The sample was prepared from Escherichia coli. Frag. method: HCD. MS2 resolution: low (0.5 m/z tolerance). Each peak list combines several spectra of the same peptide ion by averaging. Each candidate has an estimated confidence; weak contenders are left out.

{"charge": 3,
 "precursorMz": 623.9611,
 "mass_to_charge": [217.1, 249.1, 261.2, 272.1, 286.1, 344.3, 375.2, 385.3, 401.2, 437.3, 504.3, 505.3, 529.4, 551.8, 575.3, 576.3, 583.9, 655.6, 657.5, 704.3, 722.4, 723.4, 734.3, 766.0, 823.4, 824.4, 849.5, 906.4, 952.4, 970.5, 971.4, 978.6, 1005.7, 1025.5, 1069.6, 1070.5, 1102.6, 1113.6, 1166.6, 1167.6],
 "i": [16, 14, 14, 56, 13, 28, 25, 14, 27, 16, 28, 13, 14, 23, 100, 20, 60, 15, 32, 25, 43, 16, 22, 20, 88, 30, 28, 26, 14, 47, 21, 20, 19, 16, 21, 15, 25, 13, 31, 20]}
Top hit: GVDLGDFPVM[+15.9949]TFAEAER (prob. 0.99)
PTMs: oxidation on M10 | Calculated monoisotopic mass: 1868.8615 Da | Intensity explained: 69% | Protein: Aspartate--tRNA ligase (aspS, P21889) | Protein positions: 261-277 | Order taken from the database: G1-D3, G5-D6, A15-R17
Fragment matches:
272.1: b3
375.2: y3
385.3: b4
401.2: b8++
504.3: y4
575.3: y5
576.3: y5 iso1
583.9: y10++
657.5: y11++
704.3: b7
722.4: y6
723.4: y6 iso1
734.3: y13-H2O++
823.4: y7
824.4: y7 iso1
952.4: y8-H2O
970.5: y8
971.4: y8 iso1
1069.6: y9
1070.5: y9 iso1
1166.6: y10
1167.6: y10 iso1